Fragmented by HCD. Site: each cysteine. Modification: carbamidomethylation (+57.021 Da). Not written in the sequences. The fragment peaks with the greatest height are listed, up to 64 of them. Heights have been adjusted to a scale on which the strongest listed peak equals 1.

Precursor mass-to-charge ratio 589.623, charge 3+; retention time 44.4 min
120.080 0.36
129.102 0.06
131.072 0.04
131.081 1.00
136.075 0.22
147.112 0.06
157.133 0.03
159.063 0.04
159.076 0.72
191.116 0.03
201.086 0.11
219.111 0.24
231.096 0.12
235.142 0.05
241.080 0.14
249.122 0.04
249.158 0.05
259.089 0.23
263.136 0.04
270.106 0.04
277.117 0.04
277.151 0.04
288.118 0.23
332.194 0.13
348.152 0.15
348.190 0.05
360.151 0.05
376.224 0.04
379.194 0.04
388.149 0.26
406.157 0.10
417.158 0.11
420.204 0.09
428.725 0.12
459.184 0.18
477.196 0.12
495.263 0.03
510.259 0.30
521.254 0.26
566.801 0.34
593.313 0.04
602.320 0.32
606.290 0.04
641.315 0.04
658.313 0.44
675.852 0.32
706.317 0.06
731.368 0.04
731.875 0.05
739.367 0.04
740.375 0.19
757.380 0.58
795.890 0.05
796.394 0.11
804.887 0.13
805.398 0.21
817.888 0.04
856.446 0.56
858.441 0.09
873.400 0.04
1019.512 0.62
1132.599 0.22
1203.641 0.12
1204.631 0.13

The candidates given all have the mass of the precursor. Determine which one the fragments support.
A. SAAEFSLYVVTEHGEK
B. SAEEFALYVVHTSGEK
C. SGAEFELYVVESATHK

B fits best.

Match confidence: 99%
Peak identities:
| m/z | ion |
|---|---|
| 120.080 | imm. F |
| 129.102 | y1-H2O |
| 131.081 | a2 |
| 136.075 | imm. Y |
| 147.112 | y1 |
| 159.076 | b2 |
| 191.116 | int. FA-CO |
| 201.086 | int. AE |
| 219.111 | int. FA |
| 231.096 | int. EE-CO |
| 235.142 | int. YV-CO |
| 241.080 | int. EE-H2O |
| 249.122 | int. EF-CO |
| 249.158 | int. LY-CO |
| 259.089 | int. EE |
| 263.136 | int. YV |
| 270.106 | b3-H2O |
| 277.117 | int. EF |
| 277.151 | int. LY |
| 288.118 | b3 |
| 332.194 | int. FAL |
| 348.152 | int. EFA |
| 348.190 | int. ALY |
| 376.224 | int. LYV |
| 379.194 | y7++ |
| 388.149 | int. EEF-H2O |
| 406.157 | int. EEF |
| 417.158 | b4 |
| 420.204 | y4 |
| 428.725 | y8++ |
| 477.196 | int. AEEF |
| 510.259 | y9++ |
| 521.254 | y5 |
| 566.801 | y10++ |
| 593.313 | y11-H2O++ |
| 602.320 | y11++ |
| 658.313 | y6 |
| 675.852 | y12++ |
| 731.368 | y13-H2O++ |
| 731.875 | y13-H2O++ isotope |
| 739.367 | y7-H2O |
| 740.375 | y13++ |
| 757.380 | y7 |
| 795.890 | y14-H2O++ |
| 856.446 | y8 |
| 1019.512 | y9 |
| 1132.599 | y10 |
| 1203.641 | y11 |